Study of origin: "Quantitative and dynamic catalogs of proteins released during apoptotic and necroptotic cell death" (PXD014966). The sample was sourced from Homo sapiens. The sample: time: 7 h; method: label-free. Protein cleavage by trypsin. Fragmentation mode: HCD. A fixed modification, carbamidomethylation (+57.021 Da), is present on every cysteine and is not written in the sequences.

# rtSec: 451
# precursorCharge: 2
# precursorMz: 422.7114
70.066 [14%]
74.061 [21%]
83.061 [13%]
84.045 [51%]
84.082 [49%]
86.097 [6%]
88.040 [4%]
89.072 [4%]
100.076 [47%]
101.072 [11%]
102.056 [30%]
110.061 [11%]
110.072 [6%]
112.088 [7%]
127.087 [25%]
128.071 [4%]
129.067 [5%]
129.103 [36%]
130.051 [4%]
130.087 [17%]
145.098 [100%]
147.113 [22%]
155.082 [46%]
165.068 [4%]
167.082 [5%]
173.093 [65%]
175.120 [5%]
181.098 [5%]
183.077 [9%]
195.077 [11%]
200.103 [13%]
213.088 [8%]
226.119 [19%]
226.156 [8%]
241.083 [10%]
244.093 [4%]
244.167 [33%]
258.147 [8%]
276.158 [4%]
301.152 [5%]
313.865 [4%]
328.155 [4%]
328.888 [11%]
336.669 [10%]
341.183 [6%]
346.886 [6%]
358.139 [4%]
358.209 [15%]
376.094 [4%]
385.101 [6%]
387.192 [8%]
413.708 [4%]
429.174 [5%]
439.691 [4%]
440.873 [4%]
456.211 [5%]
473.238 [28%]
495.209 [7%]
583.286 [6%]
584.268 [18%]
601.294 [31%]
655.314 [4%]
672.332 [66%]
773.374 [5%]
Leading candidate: ATAQDNPK (secure, 99%)
Modified residues: none
Molecular formula: C34H57N11O14
Explained intensity: 73%
Bond coverage: 7 of 7
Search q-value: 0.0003
Protein: Apoptosis-inducing factor 1, mitochondrial (AIFM1, O95831)
Location: 511-518
Protein's organism: Homo sapiens
Neutral mass: 843.408 Da
Peak assignments: 70.07 (P immonium) | 74.06 (T immonium) | 84.05 (Q-NH3 immonium) | 84.08 (K-NH3 immonium) | 88.04 (D immonium) | 101.07 (Q immonium) | 129.10 (y1-H2O+) | 130.09 (y1-NH3+) | 145.10 (a2+) | 147.11 (y1+) | 155.08 (b2-H2O+) | 173.09 (b2+) | 200.10 (int AQ) | 226.12 (b3-H2O+) | 226.16 (y2-H2O+) | 244.09 (int QD) | 244.17 (y2+) | 301.15 (y5++) | 328.16 (y6-NH3++) | 336.67 (y6++) | 341.18 (y3-NH3+) | 358.14 (int QDN) | 358.21 (y3+) | 387.19 (y7++) | 413.71 (p-H2O++) | 429.17 (int AQDN) | 456.21 (y4-NH3+) | 473.24 (y4+) | 583.29 (y5-H2O+) | 584.27 (y5-NH3+) | 601.29 (y5+) | 655.31 (y6-NH3+) | 672.33 (y6+) | 773.37 (y7+)